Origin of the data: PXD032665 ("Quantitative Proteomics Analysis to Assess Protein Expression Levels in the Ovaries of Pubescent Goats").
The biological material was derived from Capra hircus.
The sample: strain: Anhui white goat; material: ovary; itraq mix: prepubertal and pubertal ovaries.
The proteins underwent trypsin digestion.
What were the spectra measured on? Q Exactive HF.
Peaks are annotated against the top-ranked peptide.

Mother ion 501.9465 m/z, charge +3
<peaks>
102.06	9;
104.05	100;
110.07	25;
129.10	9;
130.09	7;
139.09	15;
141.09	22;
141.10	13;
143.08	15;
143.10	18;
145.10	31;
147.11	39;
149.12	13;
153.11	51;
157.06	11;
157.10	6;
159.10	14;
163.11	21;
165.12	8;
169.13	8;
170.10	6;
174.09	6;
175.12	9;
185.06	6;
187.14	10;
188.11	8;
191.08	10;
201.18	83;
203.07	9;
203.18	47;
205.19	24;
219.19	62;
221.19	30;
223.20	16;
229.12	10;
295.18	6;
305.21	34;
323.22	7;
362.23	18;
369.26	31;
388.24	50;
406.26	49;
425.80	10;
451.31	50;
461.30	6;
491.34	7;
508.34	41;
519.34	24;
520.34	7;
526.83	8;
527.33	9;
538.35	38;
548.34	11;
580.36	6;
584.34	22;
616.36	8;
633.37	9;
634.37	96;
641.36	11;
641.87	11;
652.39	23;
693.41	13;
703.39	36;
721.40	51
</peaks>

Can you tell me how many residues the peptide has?
Peptide length = 8 residues.

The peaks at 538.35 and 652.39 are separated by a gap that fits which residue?
Taking the difference yields 114.04, in agreement with asparagine (N), residue mass 114.04.

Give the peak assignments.
y1 +K(+304.21) = 451.31 | y2 +S = 538.35 | y3 +N = 652.39 | b1 +(+304.21)-T = 406.26 | b2 +L = 519.34 | b3 +D = 634.37 | b4 +S = 721.40 | y2-H2O = 520.34 | b3-H2O = 616.36 | b4-H2O = 703.39 | a2 = 491.34 | a4 = 693.41 | immonium M = 104.05 | intact tag = 305.21

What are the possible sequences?
(+304.21)-TLDSMNSK(+304.21)
Est. probability: 99%
Other candidates: n/a

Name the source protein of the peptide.
Glycogen [starch] synthase (GYS1, A0A452F0W1), residues 90 to 97 (not unique: other genes encoding it, 2).